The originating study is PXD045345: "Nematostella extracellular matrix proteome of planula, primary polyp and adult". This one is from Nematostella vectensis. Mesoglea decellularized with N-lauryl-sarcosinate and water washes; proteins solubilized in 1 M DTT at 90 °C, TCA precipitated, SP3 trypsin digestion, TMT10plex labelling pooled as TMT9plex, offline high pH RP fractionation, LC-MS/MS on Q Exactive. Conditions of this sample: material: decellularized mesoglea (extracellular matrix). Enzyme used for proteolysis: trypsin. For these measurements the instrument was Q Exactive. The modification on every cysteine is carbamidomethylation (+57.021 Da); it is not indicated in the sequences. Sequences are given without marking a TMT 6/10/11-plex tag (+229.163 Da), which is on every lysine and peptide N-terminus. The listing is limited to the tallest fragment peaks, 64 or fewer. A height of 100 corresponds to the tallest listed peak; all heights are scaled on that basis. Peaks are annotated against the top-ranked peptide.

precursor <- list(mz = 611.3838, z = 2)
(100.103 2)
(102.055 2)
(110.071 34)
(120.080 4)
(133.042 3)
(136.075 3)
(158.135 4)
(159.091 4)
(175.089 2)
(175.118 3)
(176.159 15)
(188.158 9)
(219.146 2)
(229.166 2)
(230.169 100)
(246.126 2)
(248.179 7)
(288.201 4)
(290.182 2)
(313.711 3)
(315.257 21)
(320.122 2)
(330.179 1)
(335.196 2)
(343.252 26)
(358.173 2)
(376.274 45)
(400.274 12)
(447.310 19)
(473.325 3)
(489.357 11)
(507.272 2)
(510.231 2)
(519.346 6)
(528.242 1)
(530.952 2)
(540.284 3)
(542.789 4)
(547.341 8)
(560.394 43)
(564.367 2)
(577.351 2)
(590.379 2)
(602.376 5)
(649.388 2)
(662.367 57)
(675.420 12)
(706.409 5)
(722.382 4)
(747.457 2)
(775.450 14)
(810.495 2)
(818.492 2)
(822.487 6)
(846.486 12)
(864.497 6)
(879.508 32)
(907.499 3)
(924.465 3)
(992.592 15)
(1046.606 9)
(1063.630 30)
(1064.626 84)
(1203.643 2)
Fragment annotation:
m/z 230.17: tag ion
m/z 662.37: b4
m/z 376.27: y1
m/z 560.39: y3
m/z 879.51: y6
m/z 343.25: b1
m/z 315.26: a1
m/z 447.31: y2
m/z 775.45: b5
m/z 846.49: b6
m/z 675.42: y4
m/z 400.27: b2
m/z 547.34: b3
m/z 519.35: a3
m/z 822.49: y5
m/z 602.38: prec-H2O^2
m/z 120.08: immonium F
m/z 818.49: a6
m/z 747.46: a5
m/z 320.12: internal GFD
Peptide candidates:
1. LGFDLAK (prob. 99%)
Elemental formula: C52[13C]8H98N10[15N]2O14
Monoisotopic mass: 1220.7535 Da
Precursor mass error: -0.3 ppm
Share of listed intensity explained: 58%
Backbone bonds with an ion: 6 of 6
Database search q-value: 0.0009
Protein: ribose-phosphate diphosphokinase (NEMVEDRAFT_v1g180130, A7RNC7)
Protein positions: 23-29
Precursor neutral mass: 1220.753 Da
Stretches of unproven order: none